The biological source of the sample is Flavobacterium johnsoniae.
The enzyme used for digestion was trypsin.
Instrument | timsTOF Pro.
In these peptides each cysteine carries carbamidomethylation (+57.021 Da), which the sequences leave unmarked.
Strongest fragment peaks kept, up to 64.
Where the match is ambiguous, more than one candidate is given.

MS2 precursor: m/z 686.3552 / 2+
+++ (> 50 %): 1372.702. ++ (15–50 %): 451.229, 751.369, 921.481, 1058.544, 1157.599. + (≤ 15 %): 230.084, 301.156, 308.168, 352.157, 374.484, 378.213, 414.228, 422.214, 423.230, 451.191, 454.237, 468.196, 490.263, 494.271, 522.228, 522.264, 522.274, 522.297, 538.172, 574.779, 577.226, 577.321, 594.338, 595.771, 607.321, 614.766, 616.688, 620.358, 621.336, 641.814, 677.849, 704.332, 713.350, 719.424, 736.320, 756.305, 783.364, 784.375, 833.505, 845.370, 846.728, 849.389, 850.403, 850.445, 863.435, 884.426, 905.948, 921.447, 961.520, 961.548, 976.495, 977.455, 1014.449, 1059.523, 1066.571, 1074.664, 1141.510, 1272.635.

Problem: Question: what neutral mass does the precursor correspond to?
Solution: 1370.696 Da, i.e. (m/z − 1.00728) × 2.

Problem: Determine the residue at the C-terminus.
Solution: Arginine, written R.

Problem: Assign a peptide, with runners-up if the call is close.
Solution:
  VDVHAVNFTVDR (prob. 99%)

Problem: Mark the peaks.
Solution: 422.214 internal HAVN, 451.229 b4, 490.263 y4, 494.271 a5, 522.264 b5, 621.336 b6, 677.849 p-NH3^2, 751.369 y6, 850.445 y7, 921.481 y8, 1058.544 y9, 1157.599 y10, 1272.635 y11

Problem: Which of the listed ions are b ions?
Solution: b4, b5 and b6.

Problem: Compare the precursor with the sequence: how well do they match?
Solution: Since the calculated m/z is 686.3544, the error works out to +1.2 ppm.

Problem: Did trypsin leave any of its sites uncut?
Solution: No missed sites.